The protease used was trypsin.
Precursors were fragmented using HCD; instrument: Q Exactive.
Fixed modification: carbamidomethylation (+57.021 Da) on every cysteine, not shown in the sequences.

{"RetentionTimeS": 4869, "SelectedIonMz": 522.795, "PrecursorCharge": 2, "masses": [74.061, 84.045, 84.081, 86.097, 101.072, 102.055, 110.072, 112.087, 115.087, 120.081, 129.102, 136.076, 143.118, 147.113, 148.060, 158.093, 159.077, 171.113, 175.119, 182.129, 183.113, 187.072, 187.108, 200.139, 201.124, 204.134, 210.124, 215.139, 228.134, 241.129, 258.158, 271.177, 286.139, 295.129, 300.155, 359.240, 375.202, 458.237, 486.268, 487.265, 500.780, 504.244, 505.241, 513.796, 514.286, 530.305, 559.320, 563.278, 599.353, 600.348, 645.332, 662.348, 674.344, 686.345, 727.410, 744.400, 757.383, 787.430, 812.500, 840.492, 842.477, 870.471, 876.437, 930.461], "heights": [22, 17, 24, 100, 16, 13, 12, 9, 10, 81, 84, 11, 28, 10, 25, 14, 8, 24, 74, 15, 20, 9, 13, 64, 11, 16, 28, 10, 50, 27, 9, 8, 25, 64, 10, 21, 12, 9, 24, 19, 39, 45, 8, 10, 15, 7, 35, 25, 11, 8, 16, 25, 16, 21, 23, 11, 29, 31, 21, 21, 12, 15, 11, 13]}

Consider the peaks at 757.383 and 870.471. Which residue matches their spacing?
A difference of 113.088 is observed; it matches leucine or isoleucine (L/I), residue mass 113.084.

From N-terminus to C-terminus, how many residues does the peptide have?
Residue count: 9.

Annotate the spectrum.
175.119 = y1 +R | 359.240 = y3 +AI | 559.320 = y5 +AE | 674.344 = y6 +D | 787.430 = y7 +L | 258.158 = b2 +TR | 486.268 = b4 +LD | 686.345 = b6 +AE | 757.383 = b7 +A | 870.471 = b8 +I | 158.093 = y1-NH3 | 271.177 = y2-NH3 | 241.129 = b2-NH3 | 74.061 = a1 | 842.477 = a8 | 300.155 = int(LDA) | 84.045 = Imm-E-H2O | 86.097 = Imm-L/I | 102.055 = Imm-E | 112.087 = Imm-R-NH3

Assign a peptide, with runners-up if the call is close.
* TRLDAEAIR, highly likely, 95%

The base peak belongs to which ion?
Ion Imm-L/I is the peak at m/z 86.097: the immonium ion of leucine or isoleucine.

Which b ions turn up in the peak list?
b2, b4, b6, b7 and b8.

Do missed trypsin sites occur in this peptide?
Missed sites: 1, after R2.

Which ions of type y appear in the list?
y1, y3, y5, y6 and y7.